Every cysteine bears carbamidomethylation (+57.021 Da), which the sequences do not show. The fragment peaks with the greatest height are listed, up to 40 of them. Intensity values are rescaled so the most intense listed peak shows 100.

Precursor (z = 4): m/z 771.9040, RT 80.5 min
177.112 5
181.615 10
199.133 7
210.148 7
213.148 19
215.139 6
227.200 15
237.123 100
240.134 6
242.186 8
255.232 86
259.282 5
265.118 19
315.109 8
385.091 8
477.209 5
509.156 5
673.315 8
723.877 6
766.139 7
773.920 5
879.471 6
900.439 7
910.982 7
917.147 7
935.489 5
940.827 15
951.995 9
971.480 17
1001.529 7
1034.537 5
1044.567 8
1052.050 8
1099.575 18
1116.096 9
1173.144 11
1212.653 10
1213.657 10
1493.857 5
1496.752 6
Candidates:
- TYANYQIKTVEEVGYLLKAVQAYYEK (prob. 90%)
PTMs: none; Intensity explained: 50%; Bonds covered: 11 of 25; Protein: Trehalose 6-phosphate phosphatase (Tppl, Q9VM18); Species: Drosophila melanogaster; Residues the ladder does not order: T1-Y2, N4-I7, E11-L16, V20-Q21, A22-K26
Fragment annotation: 237.123: a2, 265.118: b2, 1099.575: y9, 971.480: y8, 940.827: y24 3+, 1213.657: y10 isotope, 1212.653: y10, 951.995: y16 2+, 1116.096: y19 2+, 673.315: y5, 242.186: int. IK, 1052.050: y18 2+, 917.147: y23 3+, 1001.529: y17 2+, 900.439: y7, 477.209: int. ANYQ

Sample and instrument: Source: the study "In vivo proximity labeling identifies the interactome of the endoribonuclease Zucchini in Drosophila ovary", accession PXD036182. Species sampled: Drosophila melanogaster. Sample details: material: ovary; extract: streptavidin-enriched biotinylated peptides. Protein digestion was performed with trypsin. Instrument: Orbitrap Eclipse (fragmentation by HCD).